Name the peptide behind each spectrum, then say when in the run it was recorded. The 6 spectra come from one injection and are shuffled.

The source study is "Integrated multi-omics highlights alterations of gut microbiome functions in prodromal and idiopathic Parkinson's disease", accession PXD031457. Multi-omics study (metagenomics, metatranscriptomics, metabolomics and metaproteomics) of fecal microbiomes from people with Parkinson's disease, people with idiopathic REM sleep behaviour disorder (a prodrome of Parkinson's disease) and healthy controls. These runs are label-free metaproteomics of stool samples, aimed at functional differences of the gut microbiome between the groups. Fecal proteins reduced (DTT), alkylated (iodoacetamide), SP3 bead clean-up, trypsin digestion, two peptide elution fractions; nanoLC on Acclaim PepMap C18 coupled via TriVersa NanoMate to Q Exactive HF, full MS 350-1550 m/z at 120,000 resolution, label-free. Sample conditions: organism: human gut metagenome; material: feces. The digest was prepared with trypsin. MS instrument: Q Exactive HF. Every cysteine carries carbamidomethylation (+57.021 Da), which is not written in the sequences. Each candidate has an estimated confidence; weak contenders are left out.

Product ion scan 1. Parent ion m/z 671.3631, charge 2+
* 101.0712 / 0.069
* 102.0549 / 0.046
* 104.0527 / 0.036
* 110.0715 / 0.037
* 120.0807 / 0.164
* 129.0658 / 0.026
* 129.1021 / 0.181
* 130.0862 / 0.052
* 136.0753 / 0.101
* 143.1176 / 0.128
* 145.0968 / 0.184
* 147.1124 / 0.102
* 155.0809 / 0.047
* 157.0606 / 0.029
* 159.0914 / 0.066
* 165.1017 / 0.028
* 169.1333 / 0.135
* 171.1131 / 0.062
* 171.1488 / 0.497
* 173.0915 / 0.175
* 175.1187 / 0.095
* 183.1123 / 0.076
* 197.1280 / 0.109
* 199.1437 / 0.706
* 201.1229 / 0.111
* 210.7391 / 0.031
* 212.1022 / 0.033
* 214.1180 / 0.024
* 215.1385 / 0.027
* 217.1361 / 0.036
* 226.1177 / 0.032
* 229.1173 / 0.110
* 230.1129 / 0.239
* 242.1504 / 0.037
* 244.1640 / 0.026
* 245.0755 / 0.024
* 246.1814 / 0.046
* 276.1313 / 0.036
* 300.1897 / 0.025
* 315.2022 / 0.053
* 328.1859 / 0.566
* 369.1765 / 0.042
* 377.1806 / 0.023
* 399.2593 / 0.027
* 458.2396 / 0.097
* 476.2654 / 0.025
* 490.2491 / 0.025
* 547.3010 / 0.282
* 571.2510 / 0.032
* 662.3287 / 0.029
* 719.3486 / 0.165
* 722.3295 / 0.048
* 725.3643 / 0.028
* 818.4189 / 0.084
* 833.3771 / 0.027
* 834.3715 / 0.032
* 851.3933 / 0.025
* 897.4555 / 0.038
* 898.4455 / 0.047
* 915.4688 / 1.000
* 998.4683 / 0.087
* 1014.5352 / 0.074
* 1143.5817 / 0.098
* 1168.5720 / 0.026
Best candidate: VVEVPVGDAMLGR (0.99)
Marked peaks: 102.0549 immonium E | 104.0527 immonium M | 143.1176 internal LG-CO | 169.1333 internal VP-CO | 171.1131 internal LG | 171.1488 a(2) | 175.1187 y(1) | 197.1280 internal VP | 199.1437 b(2) | 201.1229 internal VE-CO | 229.1173 internal VE | 300.1897 a(3) | 328.1859 b(3) | 369.1765 internal PVGD | 458.2396 y(9)²⁺ | 476.2654 y(4) | 547.3010 y(5) | 571.2510 internal PVGDAM | 662.3287 y(6) | 719.3486 y(7) | 818.4189 y(8) | 897.4555 y(9)-H2O | 898.4455 y(9)-NH3 | 915.4688 y(9) | 1014.5352 y(10) | 1143.5817 y(11)
Eluted at 79.5 min

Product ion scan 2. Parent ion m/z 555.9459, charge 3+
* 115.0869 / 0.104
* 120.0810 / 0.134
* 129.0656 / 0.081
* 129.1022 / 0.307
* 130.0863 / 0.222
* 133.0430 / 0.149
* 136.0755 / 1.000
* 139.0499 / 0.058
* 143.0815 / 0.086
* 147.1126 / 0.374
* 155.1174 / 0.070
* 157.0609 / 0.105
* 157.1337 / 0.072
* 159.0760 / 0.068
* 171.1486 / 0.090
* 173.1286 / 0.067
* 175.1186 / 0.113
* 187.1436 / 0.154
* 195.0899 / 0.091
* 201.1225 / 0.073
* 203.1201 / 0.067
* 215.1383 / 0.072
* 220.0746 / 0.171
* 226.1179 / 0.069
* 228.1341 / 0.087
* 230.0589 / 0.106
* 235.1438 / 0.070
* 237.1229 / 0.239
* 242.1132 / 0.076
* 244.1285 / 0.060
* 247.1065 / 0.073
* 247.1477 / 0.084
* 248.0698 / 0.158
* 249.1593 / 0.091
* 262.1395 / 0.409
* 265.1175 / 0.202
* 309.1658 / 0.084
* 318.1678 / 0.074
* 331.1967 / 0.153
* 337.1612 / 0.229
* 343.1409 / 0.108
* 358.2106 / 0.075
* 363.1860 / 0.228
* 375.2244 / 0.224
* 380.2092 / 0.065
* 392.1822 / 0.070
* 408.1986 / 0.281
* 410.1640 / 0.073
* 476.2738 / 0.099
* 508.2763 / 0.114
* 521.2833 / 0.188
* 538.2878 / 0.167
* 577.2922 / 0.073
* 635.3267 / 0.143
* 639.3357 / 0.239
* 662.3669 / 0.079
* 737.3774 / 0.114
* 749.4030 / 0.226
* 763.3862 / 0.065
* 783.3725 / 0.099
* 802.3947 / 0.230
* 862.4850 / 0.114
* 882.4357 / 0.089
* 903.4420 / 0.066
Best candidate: AAGHAINQTYTYLDK (0.99)
Marked peaks: 115.0869 a(2) | 129.0656 internal AG | 129.1022 y(1)-H2O | 130.0863 y(1)-NH3 | 136.0755 immonium Y | 143.0815 b(2) | 147.1126 y(1) | 228.1341 internal IN | 237.1229 internal TY-CO | 244.1285 y(2)-H2O | 247.1065 internal TY-H2O | 262.1395 y(2) | 265.1175 internal TY | 309.1658 a(4) | 318.1678 b(7)²⁺ | 337.1612 b(4) | 375.2244 y(3) | 392.1822 internal YLD | 408.1986 b(5) | 521.2833 b(6) | 538.2878 y(4) | 635.3267 b(7) | 639.3357 y(5) | 763.3862 b(8) | 802.3947 y(6) | 903.4420 y(7)
Eluted at 55.0 min

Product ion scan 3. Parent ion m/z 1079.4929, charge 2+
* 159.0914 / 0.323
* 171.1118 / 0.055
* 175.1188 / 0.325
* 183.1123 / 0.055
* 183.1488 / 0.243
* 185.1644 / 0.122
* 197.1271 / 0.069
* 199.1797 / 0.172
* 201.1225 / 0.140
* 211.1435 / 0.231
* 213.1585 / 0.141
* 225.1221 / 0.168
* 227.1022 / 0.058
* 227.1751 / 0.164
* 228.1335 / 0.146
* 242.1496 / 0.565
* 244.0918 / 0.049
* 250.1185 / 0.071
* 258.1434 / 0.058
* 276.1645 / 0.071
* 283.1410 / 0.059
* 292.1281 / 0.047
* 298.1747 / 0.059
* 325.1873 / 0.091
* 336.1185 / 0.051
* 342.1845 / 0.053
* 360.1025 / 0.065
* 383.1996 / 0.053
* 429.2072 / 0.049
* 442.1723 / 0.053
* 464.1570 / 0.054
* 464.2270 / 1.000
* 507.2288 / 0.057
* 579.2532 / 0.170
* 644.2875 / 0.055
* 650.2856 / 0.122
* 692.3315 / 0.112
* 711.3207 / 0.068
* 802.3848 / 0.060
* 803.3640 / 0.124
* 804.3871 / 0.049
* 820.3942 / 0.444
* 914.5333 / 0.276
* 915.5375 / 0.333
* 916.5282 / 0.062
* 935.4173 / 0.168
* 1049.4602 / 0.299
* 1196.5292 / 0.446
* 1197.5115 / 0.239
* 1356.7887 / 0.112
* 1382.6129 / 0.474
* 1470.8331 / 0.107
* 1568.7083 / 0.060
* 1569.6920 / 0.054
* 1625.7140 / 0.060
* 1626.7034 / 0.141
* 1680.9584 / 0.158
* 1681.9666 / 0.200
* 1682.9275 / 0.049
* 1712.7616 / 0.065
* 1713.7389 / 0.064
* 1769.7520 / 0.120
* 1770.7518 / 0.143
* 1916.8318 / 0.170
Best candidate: IQFGSGWWFNDQLDGMTR (0.99)
Marked peaks: 159.0914 immonium W | 175.1188 y(1) | 225.1221 b(2)-NH3 | 242.1496 b(2) | 244.0918 internal DQ | 276.1645 y(2) | 292.1281 internal FGS | 429.2072 b(4)-NH3 | 464.2270 y(4) | 579.2532 y(5) | 692.3315 y(6) | 802.3848 y(7)-H2O | 803.3640 y(7)-NH3 | 820.3942 y(7) | 935.4173 y(8) | 1049.4602 y(9) | 1196.5292 y(10) | 1382.6129 y(11) | 1568.7083 y(12) | 1625.7140 y(13) | 1712.7616 y(14) | 1769.7520 y(15) | 1770.7518 y(15)+i | 1916.8318 y(16)
Eluted at 117.0 min

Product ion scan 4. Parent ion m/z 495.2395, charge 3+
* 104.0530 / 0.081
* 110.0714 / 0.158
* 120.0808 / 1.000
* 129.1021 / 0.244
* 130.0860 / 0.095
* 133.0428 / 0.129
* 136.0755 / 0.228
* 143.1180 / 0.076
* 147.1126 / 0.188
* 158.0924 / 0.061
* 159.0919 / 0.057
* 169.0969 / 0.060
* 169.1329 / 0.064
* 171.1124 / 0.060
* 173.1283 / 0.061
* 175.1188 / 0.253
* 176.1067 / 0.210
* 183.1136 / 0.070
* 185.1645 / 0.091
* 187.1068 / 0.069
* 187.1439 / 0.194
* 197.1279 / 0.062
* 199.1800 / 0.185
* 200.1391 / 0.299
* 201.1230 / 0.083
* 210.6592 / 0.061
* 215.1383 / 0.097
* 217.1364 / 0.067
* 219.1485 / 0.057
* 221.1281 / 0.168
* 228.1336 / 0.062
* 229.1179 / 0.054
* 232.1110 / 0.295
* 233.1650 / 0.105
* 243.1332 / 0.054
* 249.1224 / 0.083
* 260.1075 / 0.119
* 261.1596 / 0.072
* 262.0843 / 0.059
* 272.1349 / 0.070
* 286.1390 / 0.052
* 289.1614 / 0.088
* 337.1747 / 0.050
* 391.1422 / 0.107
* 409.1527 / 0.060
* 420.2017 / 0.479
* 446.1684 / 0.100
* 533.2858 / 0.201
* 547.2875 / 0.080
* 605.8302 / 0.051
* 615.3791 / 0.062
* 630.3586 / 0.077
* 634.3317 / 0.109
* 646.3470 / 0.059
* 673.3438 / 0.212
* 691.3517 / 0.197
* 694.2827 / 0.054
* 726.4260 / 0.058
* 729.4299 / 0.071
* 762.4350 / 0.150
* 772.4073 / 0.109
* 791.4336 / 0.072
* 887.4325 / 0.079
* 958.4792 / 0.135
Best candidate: FTCVADVGTIMNR (0.99)
Marked peaks: 104.0530 immonium M | 120.0808 immonium F | 133.0428 immonium C(cam) | 143.1180 internal VA-CO | 158.0924 y(1)-NH3 | 171.1124 internal VA | 175.1188 y(1) | 187.1439 internal TI-CO | 197.1279 internal TI-H2O | 215.1383 internal TI | 221.1281 a(2) | 232.1110 internal CV-CO | 249.1224 b(2) | 260.1075 internal CV | 262.0843 internal TC | 272.1349 y(2)-NH3 | 286.1390 internal VAD | 289.1614 y(2) | 337.1747 y(6)-H2O²⁺ | 391.1422 b(3)-H2O | 409.1527 b(3) | 420.2017 y(3) | 446.1684 internal CVAD | 533.2858 y(4) | 634.3317 y(5) | 673.3438 y(6)-H2O | 691.3517 y(6) | 694.2827 b(6) | 772.4073 y(7)-H2O | 887.4325 y(8)-H2O | 958.4792 y(9)-H2O
Eluted at 79.6 min

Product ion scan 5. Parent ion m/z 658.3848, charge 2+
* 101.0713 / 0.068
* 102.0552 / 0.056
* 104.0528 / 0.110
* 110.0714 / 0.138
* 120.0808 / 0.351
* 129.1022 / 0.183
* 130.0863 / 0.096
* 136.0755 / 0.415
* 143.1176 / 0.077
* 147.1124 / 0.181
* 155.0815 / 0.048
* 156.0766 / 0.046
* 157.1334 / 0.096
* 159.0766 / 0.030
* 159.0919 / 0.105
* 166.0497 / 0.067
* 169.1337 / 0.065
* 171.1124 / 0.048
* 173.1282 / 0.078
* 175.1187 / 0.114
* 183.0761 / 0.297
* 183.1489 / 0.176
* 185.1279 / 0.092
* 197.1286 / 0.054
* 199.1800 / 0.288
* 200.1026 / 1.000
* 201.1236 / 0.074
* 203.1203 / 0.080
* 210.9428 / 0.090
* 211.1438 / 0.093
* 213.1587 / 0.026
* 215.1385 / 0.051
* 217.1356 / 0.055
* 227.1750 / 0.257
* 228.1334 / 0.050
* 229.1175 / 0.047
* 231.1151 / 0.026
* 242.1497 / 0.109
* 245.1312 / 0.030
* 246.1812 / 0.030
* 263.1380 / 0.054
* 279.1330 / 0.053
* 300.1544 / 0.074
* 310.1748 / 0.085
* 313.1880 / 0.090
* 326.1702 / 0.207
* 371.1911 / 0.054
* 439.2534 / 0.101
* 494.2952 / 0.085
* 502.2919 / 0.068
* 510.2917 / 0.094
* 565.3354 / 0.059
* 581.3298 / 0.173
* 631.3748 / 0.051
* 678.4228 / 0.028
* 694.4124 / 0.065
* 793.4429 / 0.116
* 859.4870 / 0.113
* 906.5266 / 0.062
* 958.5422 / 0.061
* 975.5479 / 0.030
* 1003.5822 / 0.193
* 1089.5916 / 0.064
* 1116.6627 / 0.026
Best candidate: AQLPLDLAALYK (0.99)
Marked peaks: 101.0713 immonium Q | 129.1022 y(1)-H2O | 130.0863 y(1)-NH3 | 136.0755 immonium Y | 147.1124 y(1) | 183.0761 b(2)-NH3 | 200.1026 b(2) | 300.1544 internal DLA | 310.1748 y(2) | 313.1880 b(3) | 326.1702 internal PLD | 371.1911 internal DLAA | 439.2534 internal LPLD | 494.2952 y(4) | 502.2919 y(9)²⁺ | 510.2917 internal PLDLA | 565.3354 y(5) | 581.3298 internal PLDLAA | 678.4228 y(6) | 793.4429 y(7) | 906.5266 y(8) | 1003.5822 y(9) | 1116.6627 y(10)
Eluted at 108.1 min

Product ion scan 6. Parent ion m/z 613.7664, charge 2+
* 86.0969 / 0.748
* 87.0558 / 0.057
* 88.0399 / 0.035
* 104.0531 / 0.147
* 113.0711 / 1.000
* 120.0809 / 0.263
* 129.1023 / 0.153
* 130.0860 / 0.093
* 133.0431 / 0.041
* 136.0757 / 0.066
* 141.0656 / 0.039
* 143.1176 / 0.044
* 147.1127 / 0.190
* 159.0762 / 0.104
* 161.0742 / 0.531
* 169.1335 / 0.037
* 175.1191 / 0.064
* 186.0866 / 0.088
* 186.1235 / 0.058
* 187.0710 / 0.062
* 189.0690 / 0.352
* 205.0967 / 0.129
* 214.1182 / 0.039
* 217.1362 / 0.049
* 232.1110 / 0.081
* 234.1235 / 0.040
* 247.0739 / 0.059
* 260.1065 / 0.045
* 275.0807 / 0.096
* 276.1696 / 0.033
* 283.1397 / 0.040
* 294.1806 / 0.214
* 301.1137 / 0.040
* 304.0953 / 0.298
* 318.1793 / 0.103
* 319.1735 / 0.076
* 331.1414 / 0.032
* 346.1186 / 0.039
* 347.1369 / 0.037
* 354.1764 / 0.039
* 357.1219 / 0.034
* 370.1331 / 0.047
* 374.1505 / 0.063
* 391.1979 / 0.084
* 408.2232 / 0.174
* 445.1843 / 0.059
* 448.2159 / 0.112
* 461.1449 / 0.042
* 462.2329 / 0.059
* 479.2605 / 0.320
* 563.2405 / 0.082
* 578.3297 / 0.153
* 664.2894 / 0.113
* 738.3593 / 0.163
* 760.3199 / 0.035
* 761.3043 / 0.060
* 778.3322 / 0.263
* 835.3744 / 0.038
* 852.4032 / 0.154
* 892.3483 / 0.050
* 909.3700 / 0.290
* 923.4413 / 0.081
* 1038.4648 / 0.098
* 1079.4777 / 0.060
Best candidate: GMDANCVANFK (0.99)
Marked peaks: 87.0558 immonium N | 88.0399 immonium D | 104.0531 immonium M | 120.0809 immonium F | 129.1023 y(1)-H2O | 130.0860 y(1)-NH3 | 133.0431 immonium C(cam) | 147.1127 y(1) | 159.0762 internal DA-CO | 161.0742 a(2) | 186.0866 internal AN | 187.0710 internal DA | 189.0690 b(2) | 232.1110 internal CV-CO | 247.0739 internal MD | 260.1065 internal CV | 275.0807 internal NC | 276.1696 y(2)-H2O | 294.1806 y(2) | 301.1137 internal DAN | 304.0953 b(3) | 331.1414 internal CVA | 346.1186 internal ANC | 357.1219 b(4)-H2O | 374.1505 internal NCV | 391.1979 y(3)-NH3 | 408.2232 y(3) | 445.1843 internal ANCV | 461.1449 internal DANC | 479.2605 y(4) | 578.3297 y(5) | 738.3593 y(6) | 835.3744 y(7)-NH3 | 852.4032 y(7) | 923.4413 y(8) | 1038.4648 y(9)
Likely co-fragmented peptide: FGIMNTDESGR [z=2] - 175.1191 y(1) | 205.0967 b(2) | 318.1793 b(3) | 319.1735 y(3) | 448.2159 y(4) | 563.2405 y(5) | 664.2894 y(6) | 778.3322 y(7) | 909.3700 y(8) | 1079.4777 y(10)
Eluted at 53.7 min